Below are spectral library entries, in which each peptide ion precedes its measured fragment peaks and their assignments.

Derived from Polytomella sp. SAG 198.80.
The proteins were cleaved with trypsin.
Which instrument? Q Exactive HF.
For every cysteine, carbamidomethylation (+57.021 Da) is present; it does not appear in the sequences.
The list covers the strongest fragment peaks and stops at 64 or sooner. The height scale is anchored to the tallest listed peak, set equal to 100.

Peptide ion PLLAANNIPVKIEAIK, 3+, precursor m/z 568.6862
mz=129.10, RelativeIntensity=1, id=y_1-H2O / mz=147.11, RelativeIntensity=1, id=y_1
mz=183.15, RelativeIntensity=8, id=a_2 / mz=211.14, RelativeIntensity=6, id=b_2
mz=229.09, RelativeIntensity=1, id=internal NN / mz=300.13, RelativeIntensity=2
mz=314.17, RelativeIntensity=2, id=internal IEA / mz=324.23, RelativeIntensity=3, id=b_3
mz=325.22, RelativeIntensity=4, id=internal PVK / mz=331.23, RelativeIntensity=2, id=y_3
mz=371.17, RelativeIntensity=3, id=internal AANN / mz=391.23, RelativeIntensity=2
mz=395.27, RelativeIntensity=3, id=b_4 / mz=413.21, RelativeIntensity=1, id=internal ANNI
mz=420.30, RelativeIntensity=2 / mz=422.20, RelativeIntensity=1
mz=438.31, RelativeIntensity=5, id=a_5 / mz=439.23, RelativeIntensity=3, id=internal NNIP
mz=442.26, RelativeIntensity=3, id=y_4-H2O / mz=449.29, RelativeIntensity=3, id=y_8^2+
mz=450.19, RelativeIntensity=1 / mz=456.25, RelativeIntensity=2
mz=460.28, RelativeIntensity=5, id=y_4 / mz=466.31, RelativeIntensity=3, id=b_5
mz=467.22, RelativeIntensity=4 / mz=484.25, RelativeIntensity=5
mz=525.30, RelativeIntensity=1 / mz=535.30, RelativeIntensity=2
mz=552.32, RelativeIntensity=2 / mz=555.35, RelativeIntensity=5, id=y_5-H2O
mz=563.32, RelativeIntensity=6, id=b_6-NH3 / mz=573.36, RelativeIntensity=8, id=y_5
mz=580.34, RelativeIntensity=7, id=b_6 / mz=597.33, RelativeIntensity=3
mz=610.39, RelativeIntensity=1 / mz=620.37, RelativeIntensity=1
mz=631.39, RelativeIntensity=2 / mz=638.39, RelativeIntensity=20, id=internal PVKIEA
mz=649.36, RelativeIntensity=1 / mz=655.39, RelativeIntensity=3, id=y_12^2+
mz=659.89, RelativeIntensity=1 / mz=666.39, RelativeIntensity=1, id=a_7
mz=677.36, RelativeIntensity=11, id=b_7-NH3 / mz=682.40, RelativeIntensity=2, id=y_13-NH3^2+
mz=686.40, RelativeIntensity=2 / mz=690.91, RelativeIntensity=4, id=y_13^2+
mz=694.39, RelativeIntensity=8, id=b_7 / mz=701.45, RelativeIntensity=11, id=y_6
mz=723.47, RelativeIntensity=3 / mz=747.46, RelativeIntensity=2, id=y_14^2+
mz=751.47, RelativeIntensity=29 / mz=800.52, RelativeIntensity=5, id=y_7
mz=807.47, RelativeIntensity=3, id=b_8 / mz=897.58, RelativeIntensity=100, id=y_8
mz=1010.65, RelativeIntensity=5, id=y_9 / mz=1124.69, RelativeIntensity=5
mz=1238.74, RelativeIntensity=4, id=y_11 / mz=1309.77, RelativeIntensity=4, id=y_12
Confidence in the match: 99%

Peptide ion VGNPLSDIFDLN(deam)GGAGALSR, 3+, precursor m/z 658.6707
mz=120.08, RelativeIntensity=7, id=Imm-F / mz=136.08, RelativeIntensity=3
mz=143.12, RelativeIntensity=4 / mz=175.12, RelativeIntensity=5, id=y_1
mz=201.12, RelativeIntensity=4 / mz=242.15, RelativeIntensity=3, id=internal GAL
mz=270.14, RelativeIntensity=3 / mz=271.14, RelativeIntensity=3, id=b_3
mz=319.17, RelativeIntensity=7 / mz=333.67, RelativeIntensity=3
mz=341.18, RelativeIntensity=5 / mz=342.18, RelativeIntensity=3
mz=375.24, RelativeIntensity=4, id=y_3 / mz=390.21, RelativeIntensity=3
mz=399.21, RelativeIntensity=3 / mz=413.20, RelativeIntensity=8, id=internal PLSD
mz=420.22, RelativeIntensity=15 / mz=422.23, RelativeIntensity=3
mz=425.26, RelativeIntensity=3 / mz=440.25, RelativeIntensity=3
mz=446.27, RelativeIntensity=4, id=y_4 / mz=481.28, RelativeIntensity=4, id=b_5
mz=490.27, RelativeIntensity=9 / mz=496.27, RelativeIntensity=3
mz=503.29, RelativeIntensity=28, id=y_5 / mz=533.31, RelativeIntensity=14
mz=540.29, RelativeIntensity=4 / mz=569.33, RelativeIntensity=4
mz=574.33, RelativeIntensity=11, id=y_6 / mz=590.33, RelativeIntensity=100
mz=597.29, RelativeIntensity=4 / mz=601.36, RelativeIntensity=5
mz=626.34, RelativeIntensity=4 / mz=631.35, RelativeIntensity=18, id=y_7
mz=638.34, RelativeIntensity=5 / mz=641.36, RelativeIntensity=4
mz=647.32, RelativeIntensity=4 / mz=649.31, RelativeIntensity=5
mz=666.33, RelativeIntensity=29 / mz=669.32, RelativeIntensity=6
mz=683.33, RelativeIntensity=24, id=b_7 / mz=688.38, RelativeIntensity=58, id=y_8
mz=690.40, RelativeIntensity=79 / mz=751.40, RelativeIntensity=6
mz=769.43, RelativeIntensity=5 / mz=778.40, RelativeIntensity=20, id=b_8-H2O
mz=785.38, RelativeIntensity=23, id=y_9-H2O / mz=788.36, RelativeIntensity=10
mz=796.42, RelativeIntensity=35, id=b_8 / mz=803.39, RelativeIntensity=94, id=y_9
mz=836.45, RelativeIntensity=7 / mz=845.34, RelativeIntensity=13
mz=890.51, RelativeIntensity=93 / mz=892.52, RelativeIntensity=13
mz=902.49, RelativeIntensity=32 / mz=916.49, RelativeIntensity=12, id=y_10
mz=968.54, RelativeIntensity=7 / mz=979.53, RelativeIntensity=34
mz=998.54, RelativeIntensity=8 / mz=1003.59, RelativeIntensity=34
mz=1014.50, RelativeIntensity=9, id=y_11-NH3 / mz=1031.52, RelativeIntensity=14, id=y_11
mz=1117.56, RelativeIntensity=13 / mz=1179.60, RelativeIntensity=10
Confidence in the match: 99%

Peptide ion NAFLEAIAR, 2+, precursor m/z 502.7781
mz=110.07, RelativeIntensity=5 / mz=120.08, RelativeIntensity=21, id=Imm-F
mz=129.10, RelativeIntensity=8 / mz=136.08, RelativeIntensity=6
mz=147.11, RelativeIntensity=5 / mz=158.09, RelativeIntensity=10, id=a_2
mz=169.13, RelativeIntensity=5 / mz=175.12, RelativeIntensity=13, id=y_1
mz=186.09, RelativeIntensity=5, id=b_2 / mz=187.14, RelativeIntensity=6
mz=197.13, RelativeIntensity=6 / mz=215.14, RelativeIntensity=4
mz=219.15, RelativeIntensity=7 / mz=233.16, RelativeIntensity=6
mz=244.16, RelativeIntensity=18 / mz=314.17, RelativeIntensity=6, id=internal LEA
mz=316.13, RelativeIntensity=4, id=b_3-NH3 / mz=333.15, RelativeIntensity=11, id=b_3
mz=345.21, RelativeIntensity=4 / mz=352.16, RelativeIntensity=6
mz=391.21, RelativeIntensity=9 / mz=400.23, RelativeIntensity=4
mz=409.18, RelativeIntensity=5 / mz=411.26, RelativeIntensity=5
mz=430.28, RelativeIntensity=23, id=y_4 / mz=440.29, RelativeIntensity=5
mz=453.21, RelativeIntensity=7 / mz=456.29, RelativeIntensity=4
mz=458.30, RelativeIntensity=4 / mz=459.21, RelativeIntensity=7
mz=461.24, RelativeIntensity=4, id=internal AFLE / mz=468.22, RelativeIntensity=11
mz=474.21, RelativeIntensity=8 / mz=489.22, RelativeIntensity=9
mz=490.28, RelativeIntensity=6 / mz=498.23, RelativeIntensity=8
mz=500.19, RelativeIntensity=11 / mz=511.25, RelativeIntensity=5
mz=517.22, RelativeIntensity=12 / mz=525.73, RelativeIntensity=4
mz=541.30, RelativeIntensity=6, id=y_5-H2O / mz=545.30, RelativeIntensity=4
mz=556.25, RelativeIntensity=4 / mz=559.32, RelativeIntensity=59, id=y_5
mz=576.77, RelativeIntensity=8 / mz=587.29, RelativeIntensity=4
mz=599.26, RelativeIntensity=11 / mz=605.30, RelativeIntensity=29
mz=609.78, RelativeIntensity=10 / mz=614.27, RelativeIntensity=7
mz=618.30, RelativeIntensity=29 / mz=620.77, RelativeIntensity=6
mz=629.28, RelativeIntensity=10 / mz=644.79, RelativeIntensity=5
mz=650.37, RelativeIntensity=4 / mz=657.78, RelativeIntensity=4
mz=672.40, RelativeIntensity=88, id=y_6 / mz=687.81, RelativeIntensity=13
mz=692.37, RelativeIntensity=7 / mz=703.31, RelativeIntensity=5
mz=718.38, RelativeIntensity=20 / mz=737.39, RelativeIntensity=8
mz=819.47, RelativeIntensity=100, id=y_7 / mz=900.49, RelativeIntensity=37
Confidence in the match: 99%